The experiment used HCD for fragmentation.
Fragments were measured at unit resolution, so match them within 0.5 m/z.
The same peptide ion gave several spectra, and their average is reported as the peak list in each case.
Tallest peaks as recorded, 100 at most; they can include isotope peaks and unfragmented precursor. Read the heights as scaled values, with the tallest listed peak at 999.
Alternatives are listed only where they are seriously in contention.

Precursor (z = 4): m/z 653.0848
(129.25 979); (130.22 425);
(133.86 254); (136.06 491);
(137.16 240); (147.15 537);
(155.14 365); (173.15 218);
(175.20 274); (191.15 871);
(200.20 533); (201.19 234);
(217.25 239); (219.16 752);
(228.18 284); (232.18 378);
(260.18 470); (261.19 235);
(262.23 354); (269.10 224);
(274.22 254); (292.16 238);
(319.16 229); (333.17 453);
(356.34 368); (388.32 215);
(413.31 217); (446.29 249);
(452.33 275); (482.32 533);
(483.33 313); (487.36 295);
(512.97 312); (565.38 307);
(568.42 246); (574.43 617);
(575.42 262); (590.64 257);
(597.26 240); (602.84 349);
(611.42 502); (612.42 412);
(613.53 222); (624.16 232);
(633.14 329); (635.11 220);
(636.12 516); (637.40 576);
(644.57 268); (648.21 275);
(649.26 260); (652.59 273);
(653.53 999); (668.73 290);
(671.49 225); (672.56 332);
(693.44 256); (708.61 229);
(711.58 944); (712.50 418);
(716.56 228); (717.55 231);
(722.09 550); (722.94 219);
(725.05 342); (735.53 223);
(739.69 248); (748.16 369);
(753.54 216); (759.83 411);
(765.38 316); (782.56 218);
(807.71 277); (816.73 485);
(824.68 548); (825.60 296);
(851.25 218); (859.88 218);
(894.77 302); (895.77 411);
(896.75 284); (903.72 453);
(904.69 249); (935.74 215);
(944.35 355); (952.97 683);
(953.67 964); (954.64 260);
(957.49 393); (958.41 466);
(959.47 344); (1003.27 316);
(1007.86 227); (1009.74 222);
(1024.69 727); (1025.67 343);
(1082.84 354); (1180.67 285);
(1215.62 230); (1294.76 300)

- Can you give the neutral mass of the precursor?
  2608.310 Da, i.e. (m/z − 1.00728) × 4.

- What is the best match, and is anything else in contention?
  M[Oxidation]ANLC[Carbamidomethyl]VVSSHTVNGVAELHSNILK, 99%

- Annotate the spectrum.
  - 147.15: y1
- 191.15: a2
- 219.16: b2
- 260.18: y2
- 333.17: b3
- 356.34: y6 2+ or y3-NH3
- 446.29: b4
- 487.36: y4
- 512.97: y9 2+
- 574.43: y5
- 575.42: y5 13C
- 602.84: y17 3+
- 648.21: y12 2+
- 693.44: y6-H2O
- 708.61: b20 3+
- 711.58: y6
- 712.50: y6 13C
- 748.16: y14 2+
- 759.83: y21 3+
- 816.73: y15 2+
- 824.68: y7
- 825.60: y7 13C
- 903.72: y17 2+
- 952.97: y18 2+
- 953.67: y8
- 954.64: y8 13C
- 1009.74: b19-H2O 2+
- 1024.69: y9
- 1025.67: y9 13C
- 1082.84: y20 2+
- 1180.67: y11
- 1294.76: y12

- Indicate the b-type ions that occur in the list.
  b2, b3, b4 and b20.

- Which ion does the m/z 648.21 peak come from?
  It is y12 2+ at m/z 648.21: the last 12 residues (NGVAELHSNILK), charge 2+.